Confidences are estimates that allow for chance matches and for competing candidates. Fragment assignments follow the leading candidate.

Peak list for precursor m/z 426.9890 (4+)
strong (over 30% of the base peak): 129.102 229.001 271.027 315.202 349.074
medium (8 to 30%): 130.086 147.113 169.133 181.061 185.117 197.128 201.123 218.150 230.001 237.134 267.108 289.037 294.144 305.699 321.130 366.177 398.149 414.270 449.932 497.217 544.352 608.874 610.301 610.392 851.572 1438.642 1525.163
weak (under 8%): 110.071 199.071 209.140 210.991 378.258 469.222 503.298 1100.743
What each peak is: 147.11: y1 +K; 218.15: y2 +A; 315.20: y3 +P; 414.27: y4 +V; 610.39: y6 +PV; 305.70: y6^2; 851.57: y8 +IK; 544.35: y10^2 +HV; 608.87: y11^2 +E; 449.93: y12^3 +M; 129.10: y1-H2O; 130.09: y1-NH3; 201.12: y2-NH3; 366.18: int(EHV); 398.15: int(MEH); 497.22: int(MEHV); 110.07: imm(H)
Hits:
1. EDLMEHVIKPVVPAK 99%
Modified residues: none
Elemental formula: C77H129N19O22S
Calculated monoisotopic mass: 1703.9280 Da
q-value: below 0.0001
Protein's organism: Chlamydomonas reinhardtii
Measured neutral mass: 1703.927 Da
Residues whose order the peaks leave open: E1-L3, H6-V7, I8-K9, P10-V11

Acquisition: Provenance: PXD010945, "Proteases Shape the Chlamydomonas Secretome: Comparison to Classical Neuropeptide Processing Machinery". The specimen is from Chlamydomonas reinhardtii. Sample details: material: soluble secretome of mating gametes; extract: SDS-PAGE gel slice, tryptic digest. The peptides result from digestion with trypsin. The mass spectrometer was Orbitrap Fusion.